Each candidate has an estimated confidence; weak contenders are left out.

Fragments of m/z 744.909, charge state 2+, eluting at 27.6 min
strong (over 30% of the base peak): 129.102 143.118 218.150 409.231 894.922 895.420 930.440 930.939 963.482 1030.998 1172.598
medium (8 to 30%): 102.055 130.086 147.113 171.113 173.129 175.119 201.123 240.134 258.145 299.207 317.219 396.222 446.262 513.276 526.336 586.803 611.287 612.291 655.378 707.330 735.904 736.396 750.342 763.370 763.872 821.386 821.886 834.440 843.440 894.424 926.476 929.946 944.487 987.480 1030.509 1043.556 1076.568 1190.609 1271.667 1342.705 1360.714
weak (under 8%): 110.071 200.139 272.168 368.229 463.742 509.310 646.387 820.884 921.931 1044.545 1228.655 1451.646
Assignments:
imm. E	102.06
y1-18	129.10
y1-17	130.09
GI-28 internal	143.12
y1	147.11
GI internal	171.11
y2-18	200.14
y2-17	201.12
y2	218.15
b3	299.21
y3	317.22
b4-17	396.22
y4	446.26
b9-18(2+)	463.74
b5-17	509.31
b10-18(2+)	513.28
b5	526.34
b11(2+)	586.80
b6	655.38
precursor-18(2+)	735.90
precursor-17(2+)	736.40
y8	834.44
b8	843.44
b9-18	926.48
b9	944.49
y9	963.48
b10	1043.56
y10	1076.57
b11	1172.60
y11	1190.61
b12	1271.67
b13	1342.71
y13	1360.71
Proposed peptide: KGINLEGMTVEVAK
Conf.: 99%
Modified residues: none | Elemental formula: C64H113N17O21S | Calculated monoisotopic mass: 1487.8018 Da | Explained intensity: 51% | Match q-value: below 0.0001 | Source protein: OsmC family protein (Amuc_0342, B2UMX5) | Protein's organism: Akkermansia muciniphila | Precursor neutral mass: 1487.803 Da

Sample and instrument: In terms of species, the sample is from Akkermansia muciniphila ATCC BAA-835. Experimental condition: strain: MucT (ATCC BAA-835); material: cells; medium: basal medium; treatment: vehicle control; time: 21 h. Proteolytic enzyme: trypsin. MS/MS on Orbitrap Exploris 480, fragmentation by HCD.